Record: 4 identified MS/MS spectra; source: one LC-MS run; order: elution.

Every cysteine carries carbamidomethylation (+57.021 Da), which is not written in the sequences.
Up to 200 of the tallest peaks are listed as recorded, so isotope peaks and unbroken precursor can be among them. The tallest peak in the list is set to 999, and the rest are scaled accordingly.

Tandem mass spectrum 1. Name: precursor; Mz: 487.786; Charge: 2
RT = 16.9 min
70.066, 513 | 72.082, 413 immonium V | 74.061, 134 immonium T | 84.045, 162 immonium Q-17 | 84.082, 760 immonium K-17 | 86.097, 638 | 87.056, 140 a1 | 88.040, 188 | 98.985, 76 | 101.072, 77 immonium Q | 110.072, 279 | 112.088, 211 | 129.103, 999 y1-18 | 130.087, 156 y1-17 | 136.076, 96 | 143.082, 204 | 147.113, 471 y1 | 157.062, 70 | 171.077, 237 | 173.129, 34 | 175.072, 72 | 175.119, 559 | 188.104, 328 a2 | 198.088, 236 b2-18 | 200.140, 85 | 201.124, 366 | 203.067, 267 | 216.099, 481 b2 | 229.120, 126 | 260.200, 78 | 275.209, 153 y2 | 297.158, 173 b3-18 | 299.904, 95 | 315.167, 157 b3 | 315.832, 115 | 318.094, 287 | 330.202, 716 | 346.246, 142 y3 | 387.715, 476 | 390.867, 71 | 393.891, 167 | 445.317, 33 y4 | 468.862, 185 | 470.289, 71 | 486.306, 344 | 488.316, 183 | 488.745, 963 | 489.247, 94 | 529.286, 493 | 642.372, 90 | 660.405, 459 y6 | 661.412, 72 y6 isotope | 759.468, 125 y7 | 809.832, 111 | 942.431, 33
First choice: NTVSQVAKK - 0.99
Share of listed intensity explained: 40%
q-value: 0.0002
Precursor neutral mass: 973.557 Da

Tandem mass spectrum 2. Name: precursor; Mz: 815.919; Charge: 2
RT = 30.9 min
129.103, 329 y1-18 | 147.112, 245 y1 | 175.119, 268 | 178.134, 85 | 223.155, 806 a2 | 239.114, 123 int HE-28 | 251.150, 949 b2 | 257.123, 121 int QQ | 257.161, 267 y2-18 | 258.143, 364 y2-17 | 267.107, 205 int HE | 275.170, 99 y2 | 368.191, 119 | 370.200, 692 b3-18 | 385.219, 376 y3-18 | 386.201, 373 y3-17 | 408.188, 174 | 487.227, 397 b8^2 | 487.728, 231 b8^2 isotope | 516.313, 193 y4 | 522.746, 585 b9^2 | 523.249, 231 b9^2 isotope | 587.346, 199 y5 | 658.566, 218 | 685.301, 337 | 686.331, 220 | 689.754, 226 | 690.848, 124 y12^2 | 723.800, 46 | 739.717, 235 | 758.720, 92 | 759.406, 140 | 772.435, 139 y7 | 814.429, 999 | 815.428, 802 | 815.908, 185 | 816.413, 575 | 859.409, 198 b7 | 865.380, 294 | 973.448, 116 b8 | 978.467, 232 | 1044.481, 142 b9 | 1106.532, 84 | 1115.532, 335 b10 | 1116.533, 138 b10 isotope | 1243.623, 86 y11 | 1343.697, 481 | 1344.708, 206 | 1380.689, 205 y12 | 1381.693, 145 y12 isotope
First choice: HLHEENVNAALQQK - 0.99
Share of listed intensity explained: 58%
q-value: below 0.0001
Precursor neutral mass: 1629.823 Da

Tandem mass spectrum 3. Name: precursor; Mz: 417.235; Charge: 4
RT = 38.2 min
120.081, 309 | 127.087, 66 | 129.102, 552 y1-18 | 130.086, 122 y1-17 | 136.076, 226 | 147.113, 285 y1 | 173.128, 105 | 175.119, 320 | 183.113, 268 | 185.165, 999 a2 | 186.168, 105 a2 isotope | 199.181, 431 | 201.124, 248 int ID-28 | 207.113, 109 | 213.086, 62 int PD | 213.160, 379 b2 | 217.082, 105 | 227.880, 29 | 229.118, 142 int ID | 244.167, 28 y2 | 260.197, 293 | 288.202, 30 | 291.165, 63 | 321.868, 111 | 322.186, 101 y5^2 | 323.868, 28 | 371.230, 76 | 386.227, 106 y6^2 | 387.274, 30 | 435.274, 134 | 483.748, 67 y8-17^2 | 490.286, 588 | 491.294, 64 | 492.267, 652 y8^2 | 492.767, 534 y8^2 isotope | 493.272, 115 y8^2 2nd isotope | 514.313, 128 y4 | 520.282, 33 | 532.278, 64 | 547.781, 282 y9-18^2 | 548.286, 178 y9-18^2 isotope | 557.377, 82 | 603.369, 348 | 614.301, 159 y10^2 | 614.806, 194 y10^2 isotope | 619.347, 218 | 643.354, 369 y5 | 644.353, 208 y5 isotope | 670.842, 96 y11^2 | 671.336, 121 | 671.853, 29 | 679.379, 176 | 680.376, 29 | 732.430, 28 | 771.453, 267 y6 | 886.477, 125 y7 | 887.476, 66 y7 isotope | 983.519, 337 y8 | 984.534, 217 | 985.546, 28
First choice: IVLIDEPDKENRPK - 0.99
Share of listed intensity explained: 59%
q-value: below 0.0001
Precursor neutral mass: 1664.911 Da

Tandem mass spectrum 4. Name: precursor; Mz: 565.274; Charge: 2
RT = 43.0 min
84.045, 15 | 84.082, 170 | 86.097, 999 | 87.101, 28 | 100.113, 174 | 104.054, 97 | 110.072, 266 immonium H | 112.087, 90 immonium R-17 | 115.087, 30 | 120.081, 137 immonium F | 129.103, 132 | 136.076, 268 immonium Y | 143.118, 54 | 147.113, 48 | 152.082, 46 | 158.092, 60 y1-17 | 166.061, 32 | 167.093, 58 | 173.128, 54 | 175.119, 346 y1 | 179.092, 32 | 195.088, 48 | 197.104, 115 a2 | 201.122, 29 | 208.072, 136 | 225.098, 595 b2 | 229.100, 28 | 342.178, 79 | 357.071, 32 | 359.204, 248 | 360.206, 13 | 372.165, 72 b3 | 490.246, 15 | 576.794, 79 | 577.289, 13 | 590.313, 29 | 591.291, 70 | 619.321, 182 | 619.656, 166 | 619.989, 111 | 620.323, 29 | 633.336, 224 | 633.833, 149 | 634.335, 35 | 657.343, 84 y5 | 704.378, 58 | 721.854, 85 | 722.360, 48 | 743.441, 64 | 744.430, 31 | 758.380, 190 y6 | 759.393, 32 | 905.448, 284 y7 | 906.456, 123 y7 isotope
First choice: SHFTAYFTR - 0.98
Share of listed intensity explained: 40%
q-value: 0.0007
Precursor neutral mass: 1128.533 Da

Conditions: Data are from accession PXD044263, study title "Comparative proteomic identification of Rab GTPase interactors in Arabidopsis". The sample was sourced from Arabidopsis thaliana. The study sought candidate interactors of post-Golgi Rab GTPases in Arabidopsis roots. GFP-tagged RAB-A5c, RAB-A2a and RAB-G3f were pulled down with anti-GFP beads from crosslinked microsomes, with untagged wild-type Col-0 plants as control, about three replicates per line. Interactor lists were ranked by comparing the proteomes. Protein cleavage by trypsin. Data acquired on Q Exactive.